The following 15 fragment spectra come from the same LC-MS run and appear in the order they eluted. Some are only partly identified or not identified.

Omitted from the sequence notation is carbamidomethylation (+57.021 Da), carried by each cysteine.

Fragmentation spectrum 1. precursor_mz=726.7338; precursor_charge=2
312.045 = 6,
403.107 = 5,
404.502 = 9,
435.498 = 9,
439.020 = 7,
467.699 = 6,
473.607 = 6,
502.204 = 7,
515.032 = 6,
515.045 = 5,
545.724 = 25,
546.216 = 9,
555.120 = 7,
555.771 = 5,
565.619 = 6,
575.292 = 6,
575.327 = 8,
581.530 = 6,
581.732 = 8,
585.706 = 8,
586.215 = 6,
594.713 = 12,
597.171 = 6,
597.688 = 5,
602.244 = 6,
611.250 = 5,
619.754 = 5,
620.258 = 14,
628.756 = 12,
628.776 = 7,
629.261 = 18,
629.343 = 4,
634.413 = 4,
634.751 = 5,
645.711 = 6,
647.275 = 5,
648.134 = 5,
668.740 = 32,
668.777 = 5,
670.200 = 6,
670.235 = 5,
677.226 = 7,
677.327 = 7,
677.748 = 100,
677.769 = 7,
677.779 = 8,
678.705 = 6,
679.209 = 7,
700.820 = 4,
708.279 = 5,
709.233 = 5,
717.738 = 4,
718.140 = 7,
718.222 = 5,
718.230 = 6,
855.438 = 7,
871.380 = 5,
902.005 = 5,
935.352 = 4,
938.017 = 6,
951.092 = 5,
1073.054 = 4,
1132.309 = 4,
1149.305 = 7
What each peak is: y7++ 467.699; y8-H3PO4++ 502.204; y9-H3PO4++ 545.724; y4 575.292; y9-H2O++ 585.706; y9++ 594.713; b5 648.134; prec-H3PO4++ 677.748; prec-H2O++ 717.738; prec-NH3++ 718.222; b9 1149.305
Match: S(ph)PSS(ph)EDDRDER (fair); else S(ph)PS(ph)SEDDRDER (speculative)
Protein: Katanin p80 WD40 repeat-containing subunit B1 (KATNB1, Q9BVA0)

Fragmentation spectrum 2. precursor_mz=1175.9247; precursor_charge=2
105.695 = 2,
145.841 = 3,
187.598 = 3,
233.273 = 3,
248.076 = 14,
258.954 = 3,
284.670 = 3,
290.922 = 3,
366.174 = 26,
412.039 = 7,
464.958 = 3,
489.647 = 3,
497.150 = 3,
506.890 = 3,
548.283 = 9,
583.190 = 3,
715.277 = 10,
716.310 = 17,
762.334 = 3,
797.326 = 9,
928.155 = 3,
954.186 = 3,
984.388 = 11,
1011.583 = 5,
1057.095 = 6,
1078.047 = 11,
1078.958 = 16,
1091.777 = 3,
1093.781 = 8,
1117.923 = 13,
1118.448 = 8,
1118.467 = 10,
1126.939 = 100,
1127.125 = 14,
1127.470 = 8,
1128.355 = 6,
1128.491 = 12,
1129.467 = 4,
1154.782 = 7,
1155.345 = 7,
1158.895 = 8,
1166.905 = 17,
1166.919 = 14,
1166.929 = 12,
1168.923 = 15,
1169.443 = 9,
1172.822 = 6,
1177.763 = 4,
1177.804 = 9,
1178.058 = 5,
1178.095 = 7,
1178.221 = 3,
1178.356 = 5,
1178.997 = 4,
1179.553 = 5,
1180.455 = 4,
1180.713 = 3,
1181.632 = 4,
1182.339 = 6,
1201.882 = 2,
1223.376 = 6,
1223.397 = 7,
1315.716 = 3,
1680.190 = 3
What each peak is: b3 366.174; y6 548.283; y7 715.277; y10-NH3 984.388; prec-H3PO4++ 1126.939; y11 1129.467; prec-H2O++ 1166.919
Match: HLDGEEDGSS(ph)DQSQAS(ph)GTTGGR (speculative); else HLDGEEDGS(ph)SDQSQAS(ph)GTTGGR (speculative)

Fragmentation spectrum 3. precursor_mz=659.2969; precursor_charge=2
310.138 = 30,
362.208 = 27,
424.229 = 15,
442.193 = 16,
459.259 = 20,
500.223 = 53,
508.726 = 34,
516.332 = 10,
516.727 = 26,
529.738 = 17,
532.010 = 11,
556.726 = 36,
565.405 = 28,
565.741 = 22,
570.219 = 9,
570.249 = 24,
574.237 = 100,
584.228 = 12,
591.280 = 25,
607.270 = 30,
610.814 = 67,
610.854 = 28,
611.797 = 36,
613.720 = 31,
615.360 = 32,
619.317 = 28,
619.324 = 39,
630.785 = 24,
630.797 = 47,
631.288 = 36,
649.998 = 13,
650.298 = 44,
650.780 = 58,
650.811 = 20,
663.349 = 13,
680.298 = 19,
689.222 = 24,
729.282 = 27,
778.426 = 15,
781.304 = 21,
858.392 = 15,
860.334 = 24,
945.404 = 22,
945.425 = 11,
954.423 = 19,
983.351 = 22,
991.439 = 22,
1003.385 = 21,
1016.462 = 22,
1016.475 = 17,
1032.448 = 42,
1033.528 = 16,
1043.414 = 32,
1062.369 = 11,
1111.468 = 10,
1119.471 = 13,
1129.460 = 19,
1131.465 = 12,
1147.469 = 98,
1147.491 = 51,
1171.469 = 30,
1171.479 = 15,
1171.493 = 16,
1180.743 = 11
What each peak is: y3 362.208; b5-H2O 442.193; y4 459.259; y8++ 516.727; y9++ 574.237; y5 615.360; y10++ 630.785; y10++ isotope 631.288; prec-H2O++ 650.298; prec-NH3++ 650.780; y6 858.392; y7 945.425; y8 1032.448; b9 1043.414; y9-H2O 1129.460; y9 1147.469; b10 1171.479
Match: GIDSSY(ph)RPSQK (firm)
Elemental formula: C52H85N16O22P | Protein: Integrator complex subunit 12 (INTS12, Q96CB8)

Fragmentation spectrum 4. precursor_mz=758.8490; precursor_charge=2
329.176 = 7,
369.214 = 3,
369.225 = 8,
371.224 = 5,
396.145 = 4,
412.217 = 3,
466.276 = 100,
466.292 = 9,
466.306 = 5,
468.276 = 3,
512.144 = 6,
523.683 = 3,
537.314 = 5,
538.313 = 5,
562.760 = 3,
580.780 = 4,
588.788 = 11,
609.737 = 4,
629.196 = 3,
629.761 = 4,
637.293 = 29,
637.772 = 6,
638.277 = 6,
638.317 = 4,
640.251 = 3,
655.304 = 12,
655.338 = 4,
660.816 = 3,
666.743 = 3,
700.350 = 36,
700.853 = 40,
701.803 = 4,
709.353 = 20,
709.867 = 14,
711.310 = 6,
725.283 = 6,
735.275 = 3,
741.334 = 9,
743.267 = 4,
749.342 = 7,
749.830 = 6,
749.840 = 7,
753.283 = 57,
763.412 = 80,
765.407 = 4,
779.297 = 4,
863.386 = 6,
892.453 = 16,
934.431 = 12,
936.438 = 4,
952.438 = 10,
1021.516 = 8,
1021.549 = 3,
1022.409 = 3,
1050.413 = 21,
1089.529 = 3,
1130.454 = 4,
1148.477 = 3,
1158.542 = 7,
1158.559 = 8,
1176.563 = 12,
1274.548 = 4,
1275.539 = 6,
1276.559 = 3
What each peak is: y3 369.225; y4 466.276; y5 537.314; y5 isotope 538.313; y11-H3PO4++ 588.788; y11++ 637.772; y11++ isotope 638.277; b6-H3PO4 655.304; y12++ 701.803; prec-H3PO4++ 709.353; a6 725.283; b6-H2O 735.275; prec-H2O++ 749.342; prec-NH3++ 749.830; prec-H2O++ isotope 749.840; b6 753.283; y7 763.412; y8 892.453; b9-H3PO4 952.438; b9 1050.413; y10-H3PO4 1089.529; b10-NH3 1130.454; y11-H3PO4 1176.563; y11 1274.548
Match: LQSS(ph)QEPEAPPPR picked at isotope +1 (good)
Elemental formula: C61H99N18O25P

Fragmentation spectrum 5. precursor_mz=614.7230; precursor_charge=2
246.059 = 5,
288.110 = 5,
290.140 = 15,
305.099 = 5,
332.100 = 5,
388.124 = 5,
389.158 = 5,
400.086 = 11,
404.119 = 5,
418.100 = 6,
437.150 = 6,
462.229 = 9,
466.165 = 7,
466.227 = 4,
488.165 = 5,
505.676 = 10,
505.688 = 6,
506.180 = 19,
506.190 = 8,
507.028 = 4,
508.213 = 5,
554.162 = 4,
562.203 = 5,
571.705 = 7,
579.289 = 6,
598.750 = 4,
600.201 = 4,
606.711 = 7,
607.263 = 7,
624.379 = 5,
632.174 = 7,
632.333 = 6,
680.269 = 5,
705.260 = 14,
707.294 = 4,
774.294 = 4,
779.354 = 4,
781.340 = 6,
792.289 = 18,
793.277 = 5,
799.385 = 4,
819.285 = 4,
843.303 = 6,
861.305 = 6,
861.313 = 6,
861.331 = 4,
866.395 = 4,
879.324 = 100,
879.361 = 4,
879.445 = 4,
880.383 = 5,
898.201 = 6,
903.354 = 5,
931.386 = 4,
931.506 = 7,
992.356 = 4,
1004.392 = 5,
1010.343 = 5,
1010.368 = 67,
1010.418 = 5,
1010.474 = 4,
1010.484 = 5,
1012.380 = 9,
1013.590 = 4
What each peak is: SSY(ph) internal 418.100; b4 437.150; y4 462.229; y8++ 505.688; b5-H2O 506.180; y8++ isotope 506.190; y9-H2O++ 562.203; y5 705.260; y6-H2O 774.294; y6 792.289; y7-H2O 861.313; y7 879.324; y8-H2O 992.356; y8 1010.368
Match: SMMSSY(ph)TADR (firm)
Elemental formula: C45H74N13O21PS2 | Protein: Protein SON (SON, P18583)

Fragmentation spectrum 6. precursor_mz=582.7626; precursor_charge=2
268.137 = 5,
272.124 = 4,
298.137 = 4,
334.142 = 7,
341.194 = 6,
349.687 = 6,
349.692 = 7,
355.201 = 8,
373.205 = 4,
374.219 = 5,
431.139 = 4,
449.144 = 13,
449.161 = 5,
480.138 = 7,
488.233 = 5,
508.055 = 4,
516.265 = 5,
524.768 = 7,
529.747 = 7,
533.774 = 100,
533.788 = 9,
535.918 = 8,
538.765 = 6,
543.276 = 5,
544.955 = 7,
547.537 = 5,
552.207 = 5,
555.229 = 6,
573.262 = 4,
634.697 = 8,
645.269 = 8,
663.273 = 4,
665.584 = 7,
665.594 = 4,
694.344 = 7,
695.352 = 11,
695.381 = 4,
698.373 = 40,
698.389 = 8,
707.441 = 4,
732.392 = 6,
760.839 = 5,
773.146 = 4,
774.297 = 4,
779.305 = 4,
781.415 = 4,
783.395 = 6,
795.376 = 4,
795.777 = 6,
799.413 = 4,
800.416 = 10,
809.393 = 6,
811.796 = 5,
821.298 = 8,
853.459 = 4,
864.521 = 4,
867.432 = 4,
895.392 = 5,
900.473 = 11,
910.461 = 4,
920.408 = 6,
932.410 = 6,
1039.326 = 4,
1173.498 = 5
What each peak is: y6++ 349.692; y3-H2O 355.201; y3 373.205; b4-H2O 449.144; y4 488.233; prec-H3PO4++ 533.774; b7-H3PO4 694.344; y6 698.373; b7-H2O 774.297; y7-H2O 781.415; y7 799.413; y8 900.473
Match: S(ph)PTTPIDPEK (firm)
Elemental formula: C47H78N11O21P | Protein: Calmodulin-regulated spectrin-associated protein 2 (CAMSAP2, Q08AD1)

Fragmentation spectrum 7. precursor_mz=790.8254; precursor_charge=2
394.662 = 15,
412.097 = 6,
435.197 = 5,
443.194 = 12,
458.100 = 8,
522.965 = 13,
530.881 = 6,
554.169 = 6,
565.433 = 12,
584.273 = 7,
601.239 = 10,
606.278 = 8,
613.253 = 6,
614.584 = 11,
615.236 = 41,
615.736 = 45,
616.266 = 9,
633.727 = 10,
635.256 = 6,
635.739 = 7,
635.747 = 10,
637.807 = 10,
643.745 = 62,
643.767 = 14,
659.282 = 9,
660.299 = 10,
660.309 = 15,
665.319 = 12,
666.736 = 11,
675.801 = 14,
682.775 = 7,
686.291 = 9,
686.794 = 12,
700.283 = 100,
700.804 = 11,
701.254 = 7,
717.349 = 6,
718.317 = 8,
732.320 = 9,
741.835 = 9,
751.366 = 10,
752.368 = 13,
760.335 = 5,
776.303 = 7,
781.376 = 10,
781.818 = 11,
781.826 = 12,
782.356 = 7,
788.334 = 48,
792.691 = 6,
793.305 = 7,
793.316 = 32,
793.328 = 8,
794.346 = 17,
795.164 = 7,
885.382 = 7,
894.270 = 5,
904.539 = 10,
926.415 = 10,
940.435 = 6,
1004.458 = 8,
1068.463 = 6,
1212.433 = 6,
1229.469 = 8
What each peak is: b3 435.197; b7++ 443.194; b9++ 615.236; b9++ isotope 615.736; b10++ 643.745; b5 659.282; b11++ 700.283; prec-H3PO4++ 741.835; a6 760.335; prec-H2O++ 781.818; b6 788.334; y6 793.316; b7 885.382; b9-NH3 1212.433; b9 1229.469
Match: YRDSHEPTY(ph)GIY (firm)
Elemental formula: C68H94N17O25P | Protein: Large ribosomal subunit protein mL38 (MRPL38, Q96DV4)

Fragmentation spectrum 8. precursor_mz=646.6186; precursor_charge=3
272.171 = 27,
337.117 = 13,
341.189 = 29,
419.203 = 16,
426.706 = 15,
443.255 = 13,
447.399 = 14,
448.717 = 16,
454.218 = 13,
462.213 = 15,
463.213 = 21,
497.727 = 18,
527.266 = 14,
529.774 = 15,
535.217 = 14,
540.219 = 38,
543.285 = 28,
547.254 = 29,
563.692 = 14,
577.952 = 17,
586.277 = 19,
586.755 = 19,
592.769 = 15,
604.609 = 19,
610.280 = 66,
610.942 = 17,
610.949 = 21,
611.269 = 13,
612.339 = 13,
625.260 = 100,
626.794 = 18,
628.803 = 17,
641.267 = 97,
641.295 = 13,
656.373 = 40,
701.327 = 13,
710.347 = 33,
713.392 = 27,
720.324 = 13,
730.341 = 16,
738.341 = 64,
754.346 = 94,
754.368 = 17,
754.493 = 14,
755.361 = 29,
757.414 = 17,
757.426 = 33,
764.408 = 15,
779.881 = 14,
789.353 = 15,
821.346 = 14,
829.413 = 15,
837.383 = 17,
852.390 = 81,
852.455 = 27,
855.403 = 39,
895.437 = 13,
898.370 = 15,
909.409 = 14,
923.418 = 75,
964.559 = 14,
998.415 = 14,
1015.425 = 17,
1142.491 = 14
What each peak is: y2 272.171; y3-H3PO4 341.189; y7-H2O++ 419.203; b9++ 462.213; y9-NH3++ 535.217; y4 540.219; y5-H3PO4 543.285; b6 625.260; y5 641.267; y6-H3PO4 656.373; a7 710.347; b7-H2O 720.324; y13-H3PO4++ 730.341; b7 738.341; y6 754.346; y7-H3PO4 757.426; y14-NH3++ 821.346; y7-H2O 837.383; b8 852.390; y7 855.403; y15++ 898.370; b9 923.418; y8-NH3 998.415; y8 1015.425
Match: AAHTEDINACTLTTS(ph)PR (good)
Elemental formula: C75H125N24O32PS | Protein: RAF proto-oncogene serine/threonine-protein kinase (RAF1, P04049)

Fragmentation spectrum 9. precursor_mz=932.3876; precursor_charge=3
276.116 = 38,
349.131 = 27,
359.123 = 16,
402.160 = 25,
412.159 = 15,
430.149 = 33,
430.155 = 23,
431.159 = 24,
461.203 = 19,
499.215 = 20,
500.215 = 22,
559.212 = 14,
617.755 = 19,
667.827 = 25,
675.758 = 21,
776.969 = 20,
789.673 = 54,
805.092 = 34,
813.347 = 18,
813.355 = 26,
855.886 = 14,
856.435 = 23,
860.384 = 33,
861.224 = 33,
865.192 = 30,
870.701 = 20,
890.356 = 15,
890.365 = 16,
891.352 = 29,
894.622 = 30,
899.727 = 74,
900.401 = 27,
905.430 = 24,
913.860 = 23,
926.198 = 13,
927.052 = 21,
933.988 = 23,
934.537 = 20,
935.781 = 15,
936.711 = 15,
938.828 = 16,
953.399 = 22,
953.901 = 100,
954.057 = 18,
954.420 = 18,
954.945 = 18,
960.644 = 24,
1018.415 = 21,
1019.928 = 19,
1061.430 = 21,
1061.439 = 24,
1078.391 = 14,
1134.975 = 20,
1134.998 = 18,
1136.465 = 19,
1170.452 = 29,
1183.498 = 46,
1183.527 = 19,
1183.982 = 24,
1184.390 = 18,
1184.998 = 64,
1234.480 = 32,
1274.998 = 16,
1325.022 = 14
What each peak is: b4 359.123; a5 402.160; b5 430.155; y7 813.347; y16-H3PO4++ 855.886; b9 890.356; prec-H3PO4+++ 899.727; y17++ 953.399; y19++ 1061.439; y20++ 1134.975; y21++ 1183.498; b25++ 1325.022
Match: GEGDAPFSEPGTTSTQRPS(ph)S(ph)PETATK (speculative); else GEGDAPFSEPGTTS(ph)TQRPSS(ph)PETATK (speculative); else GEGDAPFSEPGTTSTQRPSS(ph)PETAT(ph)K (speculative); else GEGDAPFSEPGTTSTQRPSS(ph)PET(ph)ATK (speculative)

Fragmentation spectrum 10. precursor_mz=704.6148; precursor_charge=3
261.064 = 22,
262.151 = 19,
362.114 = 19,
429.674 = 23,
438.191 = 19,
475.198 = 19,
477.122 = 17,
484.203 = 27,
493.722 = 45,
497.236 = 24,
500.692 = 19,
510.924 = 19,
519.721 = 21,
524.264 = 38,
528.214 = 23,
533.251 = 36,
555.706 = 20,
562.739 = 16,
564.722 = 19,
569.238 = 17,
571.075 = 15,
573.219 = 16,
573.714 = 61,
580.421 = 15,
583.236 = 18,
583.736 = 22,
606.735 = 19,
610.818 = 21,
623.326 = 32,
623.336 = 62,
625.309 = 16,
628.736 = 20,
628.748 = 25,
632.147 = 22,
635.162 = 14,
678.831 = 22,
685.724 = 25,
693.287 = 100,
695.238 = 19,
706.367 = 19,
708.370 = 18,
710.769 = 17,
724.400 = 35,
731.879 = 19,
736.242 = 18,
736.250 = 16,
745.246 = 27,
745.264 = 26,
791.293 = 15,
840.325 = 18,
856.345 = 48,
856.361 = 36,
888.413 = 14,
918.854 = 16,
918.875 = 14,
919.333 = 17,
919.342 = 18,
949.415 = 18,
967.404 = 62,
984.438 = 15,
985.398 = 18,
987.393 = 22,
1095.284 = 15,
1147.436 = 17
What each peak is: b7-H2O++ 475.198; b7++ 484.203; b4 524.264; y4 533.251; y8++ 573.219; b5 623.336; b9++ 628.748; y9-H2O++ 685.724; y5 693.287; b6-H2O 706.367; y10-H2O++ 736.250; y10++ 745.246; y6 856.345; b13++ 918.854; b7-H2O 949.415; b7 967.404; y7 985.398
Match: LHCIVTY(ph)CEYCQEEK (firm)
Elemental formula: C86H131N22O32PS3 | Protein: Zinc finger MYM-type protein 2 (ZMYM2, Q9UBW7)

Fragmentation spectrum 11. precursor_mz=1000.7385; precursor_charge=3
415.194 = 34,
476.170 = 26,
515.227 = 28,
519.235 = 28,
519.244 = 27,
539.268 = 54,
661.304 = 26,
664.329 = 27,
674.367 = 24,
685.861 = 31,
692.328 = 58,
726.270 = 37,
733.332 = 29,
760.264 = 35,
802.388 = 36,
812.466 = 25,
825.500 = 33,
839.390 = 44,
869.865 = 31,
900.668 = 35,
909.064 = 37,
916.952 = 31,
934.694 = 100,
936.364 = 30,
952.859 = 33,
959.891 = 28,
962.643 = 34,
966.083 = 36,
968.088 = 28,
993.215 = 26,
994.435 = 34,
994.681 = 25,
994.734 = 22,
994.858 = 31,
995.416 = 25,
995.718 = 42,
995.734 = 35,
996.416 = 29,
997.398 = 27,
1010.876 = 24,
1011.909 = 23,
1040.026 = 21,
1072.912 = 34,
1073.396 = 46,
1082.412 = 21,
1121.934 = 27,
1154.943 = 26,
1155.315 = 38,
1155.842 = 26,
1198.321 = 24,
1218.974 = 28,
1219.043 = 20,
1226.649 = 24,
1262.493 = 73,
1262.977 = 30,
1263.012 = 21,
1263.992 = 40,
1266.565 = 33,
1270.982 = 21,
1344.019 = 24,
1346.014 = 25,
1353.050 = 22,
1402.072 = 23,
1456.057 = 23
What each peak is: a6 664.329; b6 692.328; b7 839.390; y24+++ 934.694; y17++ 952.859; prec-H2O+++ 994.734; y20++ 1154.943; y21++ 1218.974; y22++ 1262.493; y23++ 1344.019
Match: VVDYSQFQESDDADEDY(ph)GRDSGPPTK (speculative); else VVDYSQFQES(ph)DDADEDYGRDSGPPTK (speculative); else VVDYSQFQESDDADEDYGRDS(ph)GPPTK (speculative)

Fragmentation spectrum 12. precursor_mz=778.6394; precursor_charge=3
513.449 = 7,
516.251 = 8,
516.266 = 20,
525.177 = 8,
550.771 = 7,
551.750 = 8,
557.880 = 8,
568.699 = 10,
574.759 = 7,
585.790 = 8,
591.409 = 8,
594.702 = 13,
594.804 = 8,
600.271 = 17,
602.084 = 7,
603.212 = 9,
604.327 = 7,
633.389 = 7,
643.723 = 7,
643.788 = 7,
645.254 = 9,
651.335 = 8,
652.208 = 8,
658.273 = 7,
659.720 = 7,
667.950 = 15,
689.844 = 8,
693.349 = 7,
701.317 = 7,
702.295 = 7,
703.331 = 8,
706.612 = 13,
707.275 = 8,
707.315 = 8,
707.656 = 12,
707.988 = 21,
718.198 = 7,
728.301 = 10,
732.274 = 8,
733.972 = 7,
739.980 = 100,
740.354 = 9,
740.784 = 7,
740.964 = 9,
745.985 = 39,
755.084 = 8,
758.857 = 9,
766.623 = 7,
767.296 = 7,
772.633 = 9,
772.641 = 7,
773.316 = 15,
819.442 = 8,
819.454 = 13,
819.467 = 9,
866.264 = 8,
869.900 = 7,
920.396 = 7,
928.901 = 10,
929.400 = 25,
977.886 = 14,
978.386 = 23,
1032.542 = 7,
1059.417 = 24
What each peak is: y9++ 516.266; b9++ 525.177; y10-H3PO4++ 550.771; b10++ 568.699; b11-H3PO4++ 603.212; b11++ 652.208; y18+++ 706.612; prec-H3PO4+++ 745.985; prec-H2O+++ 772.633; y7 819.442; b15++ 866.264; y17-H3PO4++ 928.901; y17++ 977.886; y17++ isotope 978.386; y18++ 1059.417
Match: DTYSDRSGS(ph)SS(ph)PDSEITELK (speculative); else DTYSDRS(ph)GSSS(ph)PDSEITELK (speculative); else DTYSDRSGSS(ph)S(ph)PDSEITELK (speculative); else DTYS(ph)DRSGSSS(ph)PDSEITELK (speculative)

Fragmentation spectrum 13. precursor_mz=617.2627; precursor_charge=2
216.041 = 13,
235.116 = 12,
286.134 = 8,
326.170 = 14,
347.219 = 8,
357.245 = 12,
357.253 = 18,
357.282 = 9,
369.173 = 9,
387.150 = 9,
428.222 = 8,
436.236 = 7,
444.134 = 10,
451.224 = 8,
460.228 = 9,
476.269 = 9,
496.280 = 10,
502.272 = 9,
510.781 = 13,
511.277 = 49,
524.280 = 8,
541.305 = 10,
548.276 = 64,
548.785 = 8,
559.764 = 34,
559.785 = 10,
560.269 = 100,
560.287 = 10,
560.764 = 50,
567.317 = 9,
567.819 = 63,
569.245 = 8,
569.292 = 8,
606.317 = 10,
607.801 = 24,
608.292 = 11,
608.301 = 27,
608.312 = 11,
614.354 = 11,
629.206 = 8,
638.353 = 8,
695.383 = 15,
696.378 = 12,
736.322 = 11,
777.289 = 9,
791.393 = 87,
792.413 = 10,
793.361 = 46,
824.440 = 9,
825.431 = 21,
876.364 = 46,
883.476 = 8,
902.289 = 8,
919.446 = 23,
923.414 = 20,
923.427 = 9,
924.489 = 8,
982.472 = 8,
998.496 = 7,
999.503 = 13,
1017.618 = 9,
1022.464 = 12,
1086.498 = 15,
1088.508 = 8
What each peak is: a1 216.041; y7-H2O++ 451.224; y7++ 460.228; y4 476.269; b4 629.206; y6 791.393; y7 919.446
Match: Y(ph)AQWEESLK (good)
Elemental formula: C53H77N12O20P | Protein: Crooked neck-like protein 1 (CRNKL1, Q9BZJ0)

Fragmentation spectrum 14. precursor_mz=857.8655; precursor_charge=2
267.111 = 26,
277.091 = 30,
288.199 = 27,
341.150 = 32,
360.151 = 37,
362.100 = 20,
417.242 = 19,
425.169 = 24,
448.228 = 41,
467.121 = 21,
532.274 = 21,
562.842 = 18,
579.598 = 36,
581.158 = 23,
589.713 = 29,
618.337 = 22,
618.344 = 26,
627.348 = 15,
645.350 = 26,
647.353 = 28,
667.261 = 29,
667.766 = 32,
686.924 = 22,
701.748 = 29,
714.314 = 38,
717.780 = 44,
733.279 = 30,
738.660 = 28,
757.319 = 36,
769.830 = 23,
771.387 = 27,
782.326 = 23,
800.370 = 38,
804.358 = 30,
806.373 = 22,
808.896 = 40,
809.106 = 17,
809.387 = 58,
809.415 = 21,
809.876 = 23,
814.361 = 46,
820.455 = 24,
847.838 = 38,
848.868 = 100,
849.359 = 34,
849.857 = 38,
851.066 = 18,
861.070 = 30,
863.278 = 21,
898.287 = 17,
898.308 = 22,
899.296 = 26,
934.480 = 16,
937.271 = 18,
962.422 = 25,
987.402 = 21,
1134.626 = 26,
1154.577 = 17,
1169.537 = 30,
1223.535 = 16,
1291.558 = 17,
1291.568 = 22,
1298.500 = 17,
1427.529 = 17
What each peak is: y2 288.199; y3 417.242; y4 532.274; y5-H2O 627.348; y5 645.350; y11++ 714.314; y12-H2O++ 769.830; prec-H3PO4++ 808.896; y13++ 814.361; prec-H2O++ 848.868; prec-NH3++ 849.359; prec-NH3++ isotope 849.857; b7 898.308; b11 1298.500; b12 1427.529
Match: SAEHY(ph)TETALDEIR (good)
Elemental formula: C69H108N19O30P | Protein: SRSF protein kinase 1 (SRPK1, Q96SB4)

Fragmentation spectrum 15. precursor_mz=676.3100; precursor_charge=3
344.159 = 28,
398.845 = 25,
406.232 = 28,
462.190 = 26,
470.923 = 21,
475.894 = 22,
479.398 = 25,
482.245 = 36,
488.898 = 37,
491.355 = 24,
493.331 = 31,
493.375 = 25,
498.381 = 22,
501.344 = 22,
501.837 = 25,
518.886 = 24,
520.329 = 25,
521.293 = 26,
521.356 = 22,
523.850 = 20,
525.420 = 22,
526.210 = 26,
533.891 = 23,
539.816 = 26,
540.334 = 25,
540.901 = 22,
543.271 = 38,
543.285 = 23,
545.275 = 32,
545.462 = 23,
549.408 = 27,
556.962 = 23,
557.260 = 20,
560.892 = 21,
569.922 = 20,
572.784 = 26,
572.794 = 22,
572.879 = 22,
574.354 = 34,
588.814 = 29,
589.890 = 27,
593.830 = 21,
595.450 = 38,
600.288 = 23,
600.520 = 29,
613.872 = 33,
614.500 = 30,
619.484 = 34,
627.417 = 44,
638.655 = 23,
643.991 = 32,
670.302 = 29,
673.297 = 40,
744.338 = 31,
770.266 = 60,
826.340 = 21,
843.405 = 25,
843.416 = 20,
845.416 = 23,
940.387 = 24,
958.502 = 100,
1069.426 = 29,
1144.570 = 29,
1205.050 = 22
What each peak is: y4 526.210; y5-H3PO4 557.260; b11++ 572.784; prec-H2O+++ 670.302; y6 770.266; b8 845.416; y8 940.387; b9 958.502; y9 1069.426; b11 1144.570
Match: ISHSLYSGIEGLDES(ph)PSR (fair); else ISHSLYSGIEGLDESPS(ph)R (speculative)
Protein: Partitioning defective 3 homolog (PARD3, Q8TEW0)

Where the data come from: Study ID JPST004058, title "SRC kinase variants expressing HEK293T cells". This one is from Homo sapiens. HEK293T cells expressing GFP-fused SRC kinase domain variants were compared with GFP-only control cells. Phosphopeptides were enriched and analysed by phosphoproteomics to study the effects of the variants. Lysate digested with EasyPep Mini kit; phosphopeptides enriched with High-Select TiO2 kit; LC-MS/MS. Experimental condition: strain: HEK293T; material: cell lysate; extract: TiO2 phosphopeptide enrichment. The digestion used trypsin.